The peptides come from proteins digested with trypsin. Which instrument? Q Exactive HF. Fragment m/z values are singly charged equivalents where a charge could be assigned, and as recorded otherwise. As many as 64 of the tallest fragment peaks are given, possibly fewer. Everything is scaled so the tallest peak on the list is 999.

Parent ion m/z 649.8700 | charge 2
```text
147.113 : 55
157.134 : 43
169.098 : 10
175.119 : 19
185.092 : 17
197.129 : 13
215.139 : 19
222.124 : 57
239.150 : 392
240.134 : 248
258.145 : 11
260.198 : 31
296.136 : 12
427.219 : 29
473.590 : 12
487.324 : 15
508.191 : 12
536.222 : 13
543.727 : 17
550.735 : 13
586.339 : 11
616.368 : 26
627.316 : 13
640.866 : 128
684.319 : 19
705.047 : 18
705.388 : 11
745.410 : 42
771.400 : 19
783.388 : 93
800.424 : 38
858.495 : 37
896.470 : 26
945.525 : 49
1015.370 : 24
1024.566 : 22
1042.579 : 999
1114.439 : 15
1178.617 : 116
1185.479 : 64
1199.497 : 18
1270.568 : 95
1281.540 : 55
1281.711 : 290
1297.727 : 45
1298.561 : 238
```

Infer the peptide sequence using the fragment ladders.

The precursor's neutral mass is 1297.725 Da, given m/z 649.8700 and charge 2+.

Reading from the C-terminal end, the y series starts at water plus a proton (19.018):
y1 147.113: +128.095 = K
y2 260.198: +113.085 = L/I
y4 487.324: +227.126 = maybe A + R, or L/I + N, or Q + V; order not shown
y5 616.368: +129.044 = E
y6 745.410: +129.042 = E
y7 858.495: +113.085 = L/I
y8 945.525: +87.030 = S
y9 1042.579: +97.054 = P
From the last y ion to the intact peptide (MH+): 256.15 = maybe K + Q; order not shown

That gives [256.15]PSLEE[227.126]LK; these steps do not settle the rest. Read L as L or I.

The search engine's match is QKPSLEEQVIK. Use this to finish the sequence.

256.15 = QK (calculated 256.154)
227.126 = QV (calculated 227.127)
The whole peptide comes to 1297.724 Da, against 1297.725 measured.

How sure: 99%
Peak annotations: 1042.579 y9, 239.150 b2-H2O, 240.134 b2-NH3, 640.866 p-H2O++, 147.113 y1, 945.525 y8, 745.410 y6, 858.495 y7, 260.198 y2, 427.219 internal PSLE, 616.368 y5, 1024.566 y9-H2O, 684.319 internal PSLEEQ, 185.092 internal PS, 487.324 y4